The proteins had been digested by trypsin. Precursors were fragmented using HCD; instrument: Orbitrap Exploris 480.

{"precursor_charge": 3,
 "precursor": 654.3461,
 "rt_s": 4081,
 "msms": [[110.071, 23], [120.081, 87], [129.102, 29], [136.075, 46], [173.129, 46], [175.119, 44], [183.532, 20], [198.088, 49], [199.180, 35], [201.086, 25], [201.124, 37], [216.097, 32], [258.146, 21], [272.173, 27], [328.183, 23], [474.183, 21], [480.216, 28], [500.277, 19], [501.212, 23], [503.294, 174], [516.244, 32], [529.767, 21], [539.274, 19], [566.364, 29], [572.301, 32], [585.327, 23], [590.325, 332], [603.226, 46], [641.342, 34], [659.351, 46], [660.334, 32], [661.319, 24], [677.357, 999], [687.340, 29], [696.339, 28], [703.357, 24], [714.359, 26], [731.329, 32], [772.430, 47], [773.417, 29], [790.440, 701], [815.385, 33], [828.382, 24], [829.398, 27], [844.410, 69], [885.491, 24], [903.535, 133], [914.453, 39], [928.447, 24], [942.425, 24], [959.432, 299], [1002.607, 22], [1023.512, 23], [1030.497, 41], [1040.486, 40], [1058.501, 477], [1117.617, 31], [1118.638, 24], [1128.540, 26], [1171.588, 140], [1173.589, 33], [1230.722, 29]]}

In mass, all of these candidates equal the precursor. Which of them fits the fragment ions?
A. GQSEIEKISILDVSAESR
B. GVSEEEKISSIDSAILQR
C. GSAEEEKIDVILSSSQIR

C, i.e. GSAEEEKIDVILSSSQIR.

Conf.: 0.99
Peak annotations: int LS-CO at 173.129 | y1 at 175.119 | b3-H2O at 198.088 | int AE at 201.086 | int LS at 201.124 | b3 at 216.097 | int EK at 258.146 | b5 at 474.183 | b9^2 at 480.216 | y4 at 503.294 | y5 at 590.325 | b6 at 603.226 | y6-H2O at 659.351 | y6-NH3 at 660.334 | y6 at 677.357 | b7 at 731.329 | y7-H2O at 772.430 | y7-NH3 at 773.417 | y7 at 790.440 | b8 at 844.410 | y8 at 903.535 | b9 at 959.432 | y9 at 1002.607 | b10-H2O at 1040.486 | b10 at 1058.501 | y10 at 1117.617 | b11 at 1171.588 | y11 at 1230.722